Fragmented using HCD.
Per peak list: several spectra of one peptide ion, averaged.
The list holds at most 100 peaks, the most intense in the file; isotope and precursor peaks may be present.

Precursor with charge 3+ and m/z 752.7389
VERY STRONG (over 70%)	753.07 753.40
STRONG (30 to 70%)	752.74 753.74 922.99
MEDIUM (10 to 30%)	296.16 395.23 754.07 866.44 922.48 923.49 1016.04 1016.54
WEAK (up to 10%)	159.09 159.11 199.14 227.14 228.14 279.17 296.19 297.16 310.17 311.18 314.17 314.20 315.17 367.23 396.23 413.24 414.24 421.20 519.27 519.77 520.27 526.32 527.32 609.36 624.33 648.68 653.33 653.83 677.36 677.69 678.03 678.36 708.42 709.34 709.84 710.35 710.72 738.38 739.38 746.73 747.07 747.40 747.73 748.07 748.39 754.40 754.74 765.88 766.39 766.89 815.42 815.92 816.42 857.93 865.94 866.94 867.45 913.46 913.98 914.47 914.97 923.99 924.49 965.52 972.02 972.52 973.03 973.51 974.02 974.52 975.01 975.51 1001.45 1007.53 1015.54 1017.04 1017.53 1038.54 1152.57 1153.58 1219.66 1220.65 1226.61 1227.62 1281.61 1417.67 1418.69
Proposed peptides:
1. V[Formyl]VSVLTVLHQDWLNGKEYK: 99%
Explained intensity: 45%
Order not fixed by the main ion series: V1-V2, H9-Q10, W12-L13, G15-E17, Y18-K19
What each peak is: 310.17 = y2, 624.33 = y5, 738.38 = y6, 519.27 = y8^2, 1152.57 = y9, 1417.67 = y11, 709.34 = y11^2, 765.88 = y12^2, 815.42 = y13^2, 865.94 = y14^2, 922.48 = y15^2, 972.02 = y16^2, 1015.54 = y17^2, 677.36 = y17^3, 227.14 = b2, 314.17 = b3, 413.24 = b4, 526.32 = b5, 1219.66 = b11, 421.20 = y3-H2O, 913.98 = y15-NH3^2, 296.16 = b3-H2O, 395.23 = b4-H2O, 609.36 = b6-H2O, 708.42 = b7-H2O, 199.14 = a2, 746.73 = prec-H2O^3, 747.07 = prec-NH3^3, 752.74 = prec^3, 296.19 = internal VLT-H2O, 314.20 = internal VLT, 159.09 = immonium W, 228.14 = b2 isotope, 297.16 = b3-H2O isotope, 311.18 = y2 isotope, 315.17 = b3 isotope, 396.23 = b4-H2O isotope, 414.24 = b4 isotope, 519.77 = y8^2 isotope, 520.27 = y8^2 2nd isotope, 527.32 = b5 isotope, 709.84 = y11^2 isotope, 710.35 = y11^2 2nd isotope, 739.38 = y6 isotope, 747.40 = prec-NH3^3 isotope, 747.73 = prec-NH3^3 2nd isotope, 748.07 = prec-NH3^3 3rd isotope, 766.39 = y12^2 isotope, 766.89 = y12^2 2nd isotope, 914.47 = y15-NH3^2 isotope, 914.97 = y15-NH3^2 2nd isotope, 922.99 = y15^2 isotope, 923.49 = y15^2 2nd isotope, 923.99 = y15^2 3rd isotope, 972.52 = y16^2 isotope, 973.03 = y16^2 2nd isotope, 973.51 = y16^2 3rd isotope, 1016.04 = y17^2 isotope, 1016.54 = y17^2 2nd isotope, 1017.04 = y17^2 3rd isotope